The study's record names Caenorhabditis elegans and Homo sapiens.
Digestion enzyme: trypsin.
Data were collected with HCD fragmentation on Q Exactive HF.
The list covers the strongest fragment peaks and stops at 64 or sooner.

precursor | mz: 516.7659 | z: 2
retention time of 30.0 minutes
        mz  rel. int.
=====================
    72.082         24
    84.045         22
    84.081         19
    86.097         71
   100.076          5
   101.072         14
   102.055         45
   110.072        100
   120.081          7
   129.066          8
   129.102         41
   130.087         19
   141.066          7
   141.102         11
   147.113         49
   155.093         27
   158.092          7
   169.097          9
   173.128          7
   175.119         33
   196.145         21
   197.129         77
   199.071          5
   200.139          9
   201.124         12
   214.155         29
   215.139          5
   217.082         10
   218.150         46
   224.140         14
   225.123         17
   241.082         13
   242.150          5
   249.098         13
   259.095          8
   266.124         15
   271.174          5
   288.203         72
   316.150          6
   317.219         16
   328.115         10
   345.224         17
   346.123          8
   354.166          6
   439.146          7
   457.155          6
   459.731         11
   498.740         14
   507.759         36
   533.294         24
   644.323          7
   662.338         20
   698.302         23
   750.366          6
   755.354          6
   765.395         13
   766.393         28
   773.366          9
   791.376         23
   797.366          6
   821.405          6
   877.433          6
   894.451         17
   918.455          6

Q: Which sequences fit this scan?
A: QLEESEVAK
Confidence: 99%

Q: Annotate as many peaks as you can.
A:
86.097	Imm-L/I
147.113	y1
218.150	y2
102.055	Imm-E
129.102	y1-H2O
507.759	p-H2O^2+
214.155	a2
533.294	y5
72.082	Imm-V
698.302	b6-H2O
791.376	y7
84.045	Imm-E-H2O
662.338	y6
84.081	Imm-K-NH3
130.087	y1-NH3
225.123	b2-NH3
317.219	y3
224.140	b2-H2O
101.072	a1
201.124	y2-NH3
328.115	internal-EES-H2O
200.139	y2-H2O
773.366	y7-H2O
346.123	internal-EES
644.323	y6-H2O
354.166	b3-NH3
316.150	internal-SEV
797.366	b7-H2O
242.150	b2

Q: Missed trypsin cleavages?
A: No missed sites.

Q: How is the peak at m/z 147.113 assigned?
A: The peak at m/z 147.113 belongs to y1, i.e. the last residue (K), charge 1+.

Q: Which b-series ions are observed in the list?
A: b2.